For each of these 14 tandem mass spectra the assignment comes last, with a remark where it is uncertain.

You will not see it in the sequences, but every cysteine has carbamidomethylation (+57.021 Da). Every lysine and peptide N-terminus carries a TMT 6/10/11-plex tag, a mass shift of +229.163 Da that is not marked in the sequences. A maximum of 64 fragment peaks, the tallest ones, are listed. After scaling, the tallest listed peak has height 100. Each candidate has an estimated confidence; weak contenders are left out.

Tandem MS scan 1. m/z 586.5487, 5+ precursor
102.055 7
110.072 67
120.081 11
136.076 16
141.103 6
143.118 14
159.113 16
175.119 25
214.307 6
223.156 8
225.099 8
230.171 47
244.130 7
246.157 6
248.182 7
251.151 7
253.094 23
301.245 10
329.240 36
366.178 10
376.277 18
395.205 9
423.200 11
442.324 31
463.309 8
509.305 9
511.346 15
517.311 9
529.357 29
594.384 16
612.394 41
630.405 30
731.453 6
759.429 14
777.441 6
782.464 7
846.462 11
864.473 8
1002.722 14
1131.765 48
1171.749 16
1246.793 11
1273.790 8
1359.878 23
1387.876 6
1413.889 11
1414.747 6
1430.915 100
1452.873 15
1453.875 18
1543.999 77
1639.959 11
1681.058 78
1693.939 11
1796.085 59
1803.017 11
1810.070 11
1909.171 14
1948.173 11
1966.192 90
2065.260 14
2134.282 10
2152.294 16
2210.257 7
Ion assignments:
- y1 +R, 175.119
- y4 +IKK, 1002.722
- y5 +E, 1131.765
- y6 +D, 1246.793
- y7 +L, 1359.878
- y8 +A, 1430.915
- y9 +L, 1543.999
- y10 +H, 1681.058
- y11 +D, 1796.085
- y12 +I, 1909.171
- y13 +G, 1966.192
- y14 +V, 2065.260
- y15 +S, 2152.294
- b1 +V, 329.240
- b2 +I, 442.324
- b3 +S, 529.357
- b4 +T, 630.405
- b5 +M[+15.9949], 777.441
- b6 +S, 864.473
- y8-NH3, 1413.889
- y13-H2O, 1948.173
- y15-H2O, 2134.282
- b3-H2O, 511.346
- b4-H2O, 612.394
- b5-H2O, 759.429
- b6-H2O, 846.462
- a1, 301.245
- int. HL-CO, 223.156
- int. DH-CO, 225.099
- int. SVG, 244.130
- int. HL, 251.151
- int. DH, 253.094
- int. IDH, 366.178
- int. GIDH, 423.200
- imm(E), 102.055
- imm(H), 110.072
- intact tag, 230.171
Leading candidate: VISTM[+15.9949]SVGIDHLALDEIKKR (0.99)
Formula: C121[13C]12H229N30[15N]3O37S; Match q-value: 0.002; Protein: Glyoxylate reductase/hydroxypyruvate reductase (GRHPR, Q9UBQ7)

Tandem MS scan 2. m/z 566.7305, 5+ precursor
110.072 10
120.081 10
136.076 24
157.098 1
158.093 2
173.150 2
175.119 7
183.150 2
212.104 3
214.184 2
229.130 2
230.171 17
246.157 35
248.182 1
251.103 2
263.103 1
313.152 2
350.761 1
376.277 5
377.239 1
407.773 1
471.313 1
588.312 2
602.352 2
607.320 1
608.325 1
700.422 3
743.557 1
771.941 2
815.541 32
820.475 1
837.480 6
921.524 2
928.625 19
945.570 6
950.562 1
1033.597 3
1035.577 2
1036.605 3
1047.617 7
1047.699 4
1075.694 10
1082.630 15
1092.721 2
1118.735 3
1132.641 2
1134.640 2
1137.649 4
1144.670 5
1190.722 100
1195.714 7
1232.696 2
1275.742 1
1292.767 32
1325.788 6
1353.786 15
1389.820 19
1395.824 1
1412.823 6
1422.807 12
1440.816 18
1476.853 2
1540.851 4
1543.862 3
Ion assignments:
- y1 +R, 175.119
- y2 +A, 246.157
- y5 +NLD, 588.312
- y6 +K, 945.570
- y7 +H, 1082.630
- y8 +L, 1195.714
- y9 +P, 1292.767
- y10 +P, 1389.820
- y11 +S, 1476.853
- b2(2+) +LK, 350.761
- b3 +D, 815.541
- b4 +L, 928.625
- b5 +F, 1075.694
- b6 +D, 1190.722
- b7 +Y, 1353.786
- b8 +S, 1440.816
- y1-NH3, 158.093
- y2-NH3, 229.130
- y9-NH3, 1275.742
- b8-H2O, 1422.807
- a5, 1047.699
- a7, 1325.788
- a8, 1412.823
- int. YS, 251.103
- int. FD, 263.103
- int. KNLD, 700.422
- imm(H), 110.072
- imm(F), 120.081
- imm(Y), 136.076
- intact tag, 230.171
Leading candidate: LKDLFDYSPPLHKNLDAR (0.99)
Formula: C122[13C]12H212N29[15N]3O34; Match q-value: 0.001; Protein: Bcl-2-associated transcription factor 1 (BCLAF1, Q9NYF8)

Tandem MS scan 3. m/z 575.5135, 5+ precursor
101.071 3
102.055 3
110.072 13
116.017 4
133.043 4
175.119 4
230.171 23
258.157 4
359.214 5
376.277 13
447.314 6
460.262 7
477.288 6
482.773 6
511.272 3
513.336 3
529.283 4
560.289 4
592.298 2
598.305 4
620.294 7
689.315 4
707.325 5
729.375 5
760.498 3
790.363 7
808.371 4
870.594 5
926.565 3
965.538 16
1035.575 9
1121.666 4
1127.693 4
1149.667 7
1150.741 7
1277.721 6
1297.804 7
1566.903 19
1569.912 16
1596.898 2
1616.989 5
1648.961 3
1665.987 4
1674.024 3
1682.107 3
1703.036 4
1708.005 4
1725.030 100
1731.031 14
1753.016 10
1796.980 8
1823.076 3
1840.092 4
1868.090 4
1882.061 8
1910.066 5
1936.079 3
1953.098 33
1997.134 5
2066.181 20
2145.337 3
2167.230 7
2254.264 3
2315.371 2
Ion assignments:
- y1 +K, 376.277
- y2 +H, 513.336
- y3 +K, 870.594
- y5 +QE, 1127.693
- y7 +GL, 1297.804
- b1 +E, 359.214
- b2 +T, 460.262
- b3 +C, 620.294
- b4 +S, 707.325
- b5 +T, 808.371
- b4-H2O, 689.315
- b5-H2O, 790.363
- a3, 592.298
- imm(Q), 101.071
- imm(E), 102.055
- imm(H), 110.072
- imm(C(cam)), 133.043
- intact tag, 230.171
Leading candidate: ETCSTLAESPRNGLQEKHK at M+1 (0.90)
Formula: C113[13C]12H209N32[15N]3O39S

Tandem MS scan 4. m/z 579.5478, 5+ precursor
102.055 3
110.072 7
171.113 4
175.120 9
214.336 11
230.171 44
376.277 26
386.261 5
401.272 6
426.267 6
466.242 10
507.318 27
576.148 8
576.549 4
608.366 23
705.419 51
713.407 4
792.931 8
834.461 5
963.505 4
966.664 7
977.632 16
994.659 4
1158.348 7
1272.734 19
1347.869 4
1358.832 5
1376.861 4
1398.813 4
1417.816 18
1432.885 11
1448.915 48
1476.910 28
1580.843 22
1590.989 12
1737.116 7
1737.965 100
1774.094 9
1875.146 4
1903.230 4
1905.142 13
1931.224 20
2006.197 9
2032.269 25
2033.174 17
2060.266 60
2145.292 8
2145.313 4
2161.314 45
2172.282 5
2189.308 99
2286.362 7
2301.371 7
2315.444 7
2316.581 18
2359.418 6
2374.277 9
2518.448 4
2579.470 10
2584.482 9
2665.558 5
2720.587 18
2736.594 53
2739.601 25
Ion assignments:
- y1 +K, 376.277
- y2 +M, 507.318
- y3 +T, 608.366
- y4 +P, 705.419
- y5 +E, 834.461
- y6 +E, 963.505
- y8 +PK, 1417.816
- b5, 994.659
- b11, 1476.910
- b13 +PK, 1931.224
- b14 +E, 2060.266
- b15 +E, 2189.308
- b16 +P, 2286.362
- b18 +TM, 2518.448
- b2-NH3, 426.267
- b5-NH3, 977.632
- b10-NH3, 1358.832
- b15-NH3, 2172.282
- a5, 966.664
- a11, 1448.915
- a13, 1903.230
- a14, 2032.269
- a15, 2161.314
- p-NH3(5+), 576.148
- int. PKEE, 713.407
- imm(E), 102.055
- intact tag, 230.171
Leading candidate: GRPPKPLGGGTPKEEPTMK (0.90)
Formula: C118[13C]16H225N29[15N]4O34S; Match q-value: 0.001; Protein: Sister chromatid cohesion protein PDS5 homolog B (PDS5B, Q9NTI5)

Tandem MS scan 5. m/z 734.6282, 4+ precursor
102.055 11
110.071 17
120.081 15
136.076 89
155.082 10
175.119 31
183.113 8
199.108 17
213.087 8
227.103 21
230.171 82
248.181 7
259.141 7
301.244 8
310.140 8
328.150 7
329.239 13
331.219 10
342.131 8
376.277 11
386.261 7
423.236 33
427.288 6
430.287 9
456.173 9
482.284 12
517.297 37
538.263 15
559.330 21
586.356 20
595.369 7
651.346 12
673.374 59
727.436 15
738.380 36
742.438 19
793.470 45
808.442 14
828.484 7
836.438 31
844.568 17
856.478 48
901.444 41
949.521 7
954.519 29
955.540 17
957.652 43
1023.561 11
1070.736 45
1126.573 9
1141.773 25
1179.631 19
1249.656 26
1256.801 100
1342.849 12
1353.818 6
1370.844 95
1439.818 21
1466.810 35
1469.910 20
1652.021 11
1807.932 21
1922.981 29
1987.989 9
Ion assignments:
- y1 +R, 175.119
- y3 +FT, 423.236
- y4 +D, 538.263
- y5 +I, 651.346
- y6 +S, 738.380
- y7 +Y, 901.444
- b1 +V, 329.239
- b2 +T, 430.287
- b3 +E, 559.330
- b4 +N, 673.374
- b5 +Y, 836.438
- b6 +L, 949.521
- b8 +CK, 1466.810
- b11 +PED, 1807.932
- y2-NH3, 259.141
- a1, 301.244
- a5, 808.442
- int. PED, 342.131
- int. PEDN, 456.173
- imm(E), 102.055
- imm(F), 120.081
- imm(Y), 136.076
- intact tag, 230.171
Leading candidate: VTENYLCKPEDNIYSIDFTR (0.99)
Formula: C125[13C]8H205N29[15N]2O41S; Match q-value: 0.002; Protein: Protein unc-119 homolog B (UNC119B, A6NIH7)

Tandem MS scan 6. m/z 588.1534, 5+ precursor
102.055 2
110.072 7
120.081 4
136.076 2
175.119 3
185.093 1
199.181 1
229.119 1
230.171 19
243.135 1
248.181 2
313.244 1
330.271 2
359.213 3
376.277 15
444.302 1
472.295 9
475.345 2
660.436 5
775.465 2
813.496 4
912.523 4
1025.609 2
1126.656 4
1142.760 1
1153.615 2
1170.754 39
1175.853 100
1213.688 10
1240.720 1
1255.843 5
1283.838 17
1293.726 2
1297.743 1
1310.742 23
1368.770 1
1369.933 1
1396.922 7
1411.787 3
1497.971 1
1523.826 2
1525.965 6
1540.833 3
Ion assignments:
- y1 +R, 175.119
- y3 +QK, 660.436
- y4 +D, 775.465
- y5 +H, 912.523
- y6 +L, 1025.609
- y7 +T, 1126.656
- y8 +S, 1213.688
- y9 +P, 1310.742
- y10 +T, 1411.787
- y11 +E, 1540.833
- b1 +E, 359.213
- b2 +L, 472.295
- b5 +LLD, 813.496
- b6 +K, 1170.754
- b7 +L, 1283.838
- b8 +L, 1396.922
- b9 +E, 1525.965
- y9-NH3, 1293.726
- a2, 444.302
- a6, 1142.760
- a7, 1255.843
- a9, 1497.971
- int. PS, 185.093
- int. LD, 229.119
- int. LE, 243.135
- imm(E), 102.055
- imm(H), 110.072
- intact tag, 230.171
Leading candidate: ELLLDKLLETPSTLHDQKR (0.99)
Formula: C123[13C]12H229N30[15N]3O38; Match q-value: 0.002; Protein: Exocyst complex component 2 (EXOC2, Q96KP1)

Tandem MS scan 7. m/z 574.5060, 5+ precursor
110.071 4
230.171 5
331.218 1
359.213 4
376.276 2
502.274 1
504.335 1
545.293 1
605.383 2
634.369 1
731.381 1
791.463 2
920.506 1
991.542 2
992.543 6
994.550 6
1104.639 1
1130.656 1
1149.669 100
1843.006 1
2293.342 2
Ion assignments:
- y5, 502.274
- y8 +SAA, 731.381
- b17, 1843.006
- imm(H), 110.071
- intact tag, 230.171
Leading candidate: SLGSLASLHPRPGEGPGHSASAAGAQAR (0.60)

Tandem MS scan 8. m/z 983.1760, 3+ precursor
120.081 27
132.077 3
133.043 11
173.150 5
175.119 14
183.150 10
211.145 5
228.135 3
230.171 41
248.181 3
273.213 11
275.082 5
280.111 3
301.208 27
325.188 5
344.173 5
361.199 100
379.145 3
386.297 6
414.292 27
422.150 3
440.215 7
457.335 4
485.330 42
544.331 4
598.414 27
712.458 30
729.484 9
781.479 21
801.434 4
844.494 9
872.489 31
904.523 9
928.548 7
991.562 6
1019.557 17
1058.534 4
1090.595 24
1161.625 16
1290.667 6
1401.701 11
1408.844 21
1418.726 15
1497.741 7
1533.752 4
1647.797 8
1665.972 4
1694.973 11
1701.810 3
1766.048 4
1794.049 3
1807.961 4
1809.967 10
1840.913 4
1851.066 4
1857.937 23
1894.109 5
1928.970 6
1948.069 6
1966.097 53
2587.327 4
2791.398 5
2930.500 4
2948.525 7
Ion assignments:
- y1 +R, 175.119
- y2 +W, 361.199
- y5 +AKD, 904.523
- y8 +GAE, 1161.625
- y9 +E, 1290.667
- y10 +Q, 1418.726
- y11 +D, 1533.752
- y12 +N, 1647.797
- y14 +PI, 1857.937
- y15 +A, 1928.970
- b1 +A, 301.208
- b2 +L, 414.292
- b3 +A, 485.330
- b4 +L, 598.414
- b5 +N, 712.458
- b6 +C, 872.489
- b7 +F, 1019.557
- b8 +A, 1090.595
- b20, 2587.327
- y2-NH3, 344.173
- y10-NH3, 1401.701
- y14-NH3, 1840.913
- a1, 273.213
- a2, 386.297
- a3, 457.335
- a6, 844.494
- a7, 991.562
- int. PI-CO, 183.150
- int. PI, 211.145
- int. LN, 228.135
- int. NC, 275.082
- int. PIN, 325.188
- int. CFA, 379.145
- int. NCF, 422.150
- int. PIND, 440.215
- int. AKD, 544.331
- imm(F), 120.081
- imm(C(cam)), 133.043
- intact tag, 230.171
Leading candidate: ALALNCFAPINDQEGAEAKDWR (0.99)
Formula: C124[13C]8H205N33[15N]2O39S; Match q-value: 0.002; Protein: E3 ubiquitin-protein ligase UHRF1 (UHRF1, Q96T88)

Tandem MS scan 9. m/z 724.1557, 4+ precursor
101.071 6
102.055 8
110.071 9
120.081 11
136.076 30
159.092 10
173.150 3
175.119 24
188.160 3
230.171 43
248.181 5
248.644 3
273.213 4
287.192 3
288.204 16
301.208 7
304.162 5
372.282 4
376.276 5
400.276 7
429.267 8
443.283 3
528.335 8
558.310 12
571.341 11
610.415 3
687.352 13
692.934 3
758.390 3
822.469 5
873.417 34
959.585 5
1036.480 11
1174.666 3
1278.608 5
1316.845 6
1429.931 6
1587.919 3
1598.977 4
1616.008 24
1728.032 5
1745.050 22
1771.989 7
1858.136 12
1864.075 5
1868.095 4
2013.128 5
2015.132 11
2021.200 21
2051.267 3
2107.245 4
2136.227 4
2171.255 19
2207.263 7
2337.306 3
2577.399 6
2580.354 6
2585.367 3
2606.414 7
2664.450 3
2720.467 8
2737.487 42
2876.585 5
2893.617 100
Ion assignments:
- y1 +R, 175.119
- y2 +I, 288.204
- y6, 959.585
- y7 +K, 1316.845
- y8 +L, 1429.931
- y9 +W, 1616.008
- y10 +E, 1745.050
- y11 +I, 1858.136
- y12 +Y, 2021.200
- y13 +D, 2136.227
- y14 +A, 2207.263
- b1 +A, 301.208
- b2 +Q, 429.267
- b3 +E, 558.310
- b4 +E, 687.352
- b5 +A, 758.390
- b6 +D, 873.417
- b7 +Y, 1036.480
- b9 +IE, 1278.608
- b16, 2606.414
- y9-NH3, 1598.977
- y10-NH3, 1728.032
- a1, 273.213
- p, 2893.617
- imm(Q), 101.071
- imm(E), 102.055
- imm(Y), 136.076
- imm(W), 159.092
- intact tag, 230.171
Leading candidate: AQEEADYIEWLKGQKEIR (0.99)
Formula: C122[13C]12H212N29[15N]3O38; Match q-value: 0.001; Protein: Protein KRI1 homolog (KRI1, Q8N9T8)

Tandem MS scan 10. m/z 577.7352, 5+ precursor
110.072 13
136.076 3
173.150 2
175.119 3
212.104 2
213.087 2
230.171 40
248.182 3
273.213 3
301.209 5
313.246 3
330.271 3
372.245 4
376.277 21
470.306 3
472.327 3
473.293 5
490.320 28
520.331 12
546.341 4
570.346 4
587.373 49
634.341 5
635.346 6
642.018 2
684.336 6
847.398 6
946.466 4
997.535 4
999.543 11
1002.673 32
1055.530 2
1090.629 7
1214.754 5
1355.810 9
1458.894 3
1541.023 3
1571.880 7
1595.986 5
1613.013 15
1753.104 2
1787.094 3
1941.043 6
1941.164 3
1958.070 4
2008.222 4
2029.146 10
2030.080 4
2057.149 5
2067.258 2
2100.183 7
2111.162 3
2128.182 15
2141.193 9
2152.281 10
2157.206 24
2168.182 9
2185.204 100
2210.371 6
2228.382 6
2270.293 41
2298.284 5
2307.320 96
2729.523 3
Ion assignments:
- y1 +K, 376.277
- y2 +N, 490.320
- y3 +P, 587.373
- b4(2+), 472.327
- b8, 1355.810
- b10 +TD, 1571.880
- b13 +RET, 1958.070
- b14 +V, 2057.149
- b15 +A, 2128.182
- b16 +G, 2185.204
- b17 +I, 2298.284
- y2-NH3, 473.293
- y3-NH3, 570.346
- b13-NH3, 1941.043
- b15-NH3, 2111.162
- b16-NH3, 2168.182
- a14, 2029.146
- a15, 2100.183
- a16, 2157.206
- a17, 2270.293
- intact tag, 230.171
Leading candidate: TVKRPAEDTDRETVAGIPNK (0.99)
Formula: C116[13C]12H217N32[15N]3O39; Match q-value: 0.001; Protein: AT-rich interactive domain-containing protein 2 (ARID2, Q68CP9)

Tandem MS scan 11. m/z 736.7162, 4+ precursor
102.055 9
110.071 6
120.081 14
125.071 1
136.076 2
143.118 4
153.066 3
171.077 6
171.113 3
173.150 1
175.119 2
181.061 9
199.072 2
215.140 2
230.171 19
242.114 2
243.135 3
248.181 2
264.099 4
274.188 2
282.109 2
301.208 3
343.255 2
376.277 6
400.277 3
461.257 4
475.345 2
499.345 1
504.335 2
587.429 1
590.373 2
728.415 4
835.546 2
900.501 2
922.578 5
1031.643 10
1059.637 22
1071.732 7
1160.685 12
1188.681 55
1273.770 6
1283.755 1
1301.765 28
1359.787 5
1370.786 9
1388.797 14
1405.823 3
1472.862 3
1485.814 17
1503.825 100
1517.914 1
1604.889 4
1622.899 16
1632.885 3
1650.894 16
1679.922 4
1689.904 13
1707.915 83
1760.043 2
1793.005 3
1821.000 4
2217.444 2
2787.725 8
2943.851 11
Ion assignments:
- y1 +K, 376.277
- y2 +Q, 504.335
- y5 +PLK, 1071.732
- b1 +A, 301.208
- b2 +V, 400.277
- b3 +V, 499.345
- b5 +ND, 728.415
- b7 +AT, 900.501
- b10 +IFK, 1517.914
- b12 +LE, 1760.043
- p, 2943.851
- imm(E), 102.055
- imm(F), 120.081
- intact tag, 230.171
Leading candidate: AVVNDATIFKLELPLKQK (0.90)
Formula: C126[13C]16H239N27[15N]4O34; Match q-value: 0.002; Protein: Cullin-5 (CUL5, Q93034)

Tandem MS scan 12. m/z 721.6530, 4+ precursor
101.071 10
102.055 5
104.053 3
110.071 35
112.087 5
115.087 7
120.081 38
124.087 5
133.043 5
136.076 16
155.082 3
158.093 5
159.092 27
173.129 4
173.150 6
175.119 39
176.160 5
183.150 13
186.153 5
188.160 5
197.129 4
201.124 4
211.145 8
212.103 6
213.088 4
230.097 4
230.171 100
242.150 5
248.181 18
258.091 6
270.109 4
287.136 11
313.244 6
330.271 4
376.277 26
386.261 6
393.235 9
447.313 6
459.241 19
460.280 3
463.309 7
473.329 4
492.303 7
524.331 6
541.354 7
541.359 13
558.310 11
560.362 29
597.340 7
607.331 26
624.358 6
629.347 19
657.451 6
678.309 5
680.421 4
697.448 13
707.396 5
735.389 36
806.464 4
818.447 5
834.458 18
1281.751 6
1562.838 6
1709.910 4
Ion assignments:
- y1 +K, 376.277
- y2 +S, 463.309
- y3 +P, 560.362
- b1 +Y, 393.235
- b2 +V, 492.303
- b3 +D, 607.331
- b4 +Q, 735.389
- b5 +V, 834.458
- a4, 707.396
- a5, 806.464
- imm(Q), 101.071
- imm(C(cam)), 133.043
- imm(Y), 136.076
- intact tag, 230.171
Leading candidate: YVDQVLQLVYKDGSPCPSK (0.90)
Formula: C122[13C]12H214N27[15N]3O37S; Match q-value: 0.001; Protein: Cation-independent mannose-6-phosphate receptor (IGF2R, P11717)

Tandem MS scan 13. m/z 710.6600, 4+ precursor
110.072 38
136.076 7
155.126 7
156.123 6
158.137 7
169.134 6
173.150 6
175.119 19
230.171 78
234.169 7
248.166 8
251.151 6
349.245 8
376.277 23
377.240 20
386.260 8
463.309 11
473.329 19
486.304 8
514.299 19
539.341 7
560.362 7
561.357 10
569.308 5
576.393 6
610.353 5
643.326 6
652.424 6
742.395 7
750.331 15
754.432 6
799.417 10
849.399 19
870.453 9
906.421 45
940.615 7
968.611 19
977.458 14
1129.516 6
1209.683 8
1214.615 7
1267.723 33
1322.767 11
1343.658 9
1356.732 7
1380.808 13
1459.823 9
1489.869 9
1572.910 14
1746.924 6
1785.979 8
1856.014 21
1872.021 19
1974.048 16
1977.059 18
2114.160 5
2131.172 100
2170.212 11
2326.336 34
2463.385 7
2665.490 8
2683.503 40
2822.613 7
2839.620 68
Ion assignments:
- y1 +R, 175.119
- y8, 1209.683
- y9 +L, 1322.767
- y10 +H, 1459.823
- y11 +L, 1572.910
- y14 +PSD, 1872.021
- y16 +PK, 2326.336
- y17 +H, 2463.385
- b1 +F, 377.240
- b2 +H, 514.299
- b4 +PK, 968.611
- b7 +PSD, 1267.723
- b8 +L, 1380.808
- a1, 349.245
- a2, 486.304
- a4, 940.615
- p, 2839.620
- int. PKPSD, 754.432
- imm(H), 110.072
- imm(Y), 136.076
- intact tag, 230.171
Leading candidate: FHPKPSDLHLQTGYKVER (0.90)
Formula: C122[13C]12H210N31[15N]3O33; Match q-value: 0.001; Protein: DNA-directed RNA polymerase II subunit RPB1 (POLR2A, P24928)

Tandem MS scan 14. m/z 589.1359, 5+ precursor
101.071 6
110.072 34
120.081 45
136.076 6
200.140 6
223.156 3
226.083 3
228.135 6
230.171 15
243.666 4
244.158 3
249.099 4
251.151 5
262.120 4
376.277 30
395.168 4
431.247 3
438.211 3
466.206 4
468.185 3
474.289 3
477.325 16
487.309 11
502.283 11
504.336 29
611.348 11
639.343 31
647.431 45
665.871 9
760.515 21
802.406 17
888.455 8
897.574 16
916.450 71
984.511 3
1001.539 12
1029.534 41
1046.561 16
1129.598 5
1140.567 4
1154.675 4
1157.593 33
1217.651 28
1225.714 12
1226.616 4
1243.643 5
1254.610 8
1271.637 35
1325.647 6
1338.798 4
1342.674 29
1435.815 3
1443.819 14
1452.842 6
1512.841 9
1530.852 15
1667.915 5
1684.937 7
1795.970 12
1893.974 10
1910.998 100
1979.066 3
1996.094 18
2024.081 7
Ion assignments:
- y1 +K, 376.277
- y2 +Q, 504.336
- b8, 1217.651
- b9(2+) +L, 665.871
- b10 +I, 1443.819
- b11 +S, 1530.852
- b12 +H, 1667.915
- b13 +Q, 1795.970
- b14 +D, 1910.998
- b15 +I, 2024.081
- y2-NH3, 487.309
- y2-NH3(2+), 244.158
- b11-H2O, 1512.841
- b14-NH3, 1893.974
- a15, 1996.094
- int. SHQD, 468.185
- imm(Q), 101.071
- imm(H), 110.072
- imm(Y), 136.076
- intact tag, 230.171
Leading candidate: YRPQTLNDLISHQDILSTIQK (0.99)
Formula: C125[13C]8H219N33[15N]2O39; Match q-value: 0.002; Protein: Replication factor C subunit 5 (RFC5, P40937)

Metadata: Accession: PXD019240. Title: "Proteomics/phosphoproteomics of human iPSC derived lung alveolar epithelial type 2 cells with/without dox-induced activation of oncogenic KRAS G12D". The analysed material came from Homo sapiens. Enzyme: trypsin. The mass spectrometer used for acquisition was Q Exactive HF-X. Where isotope peaks gave a fragment's charge, it was converted to its singly charged m/z.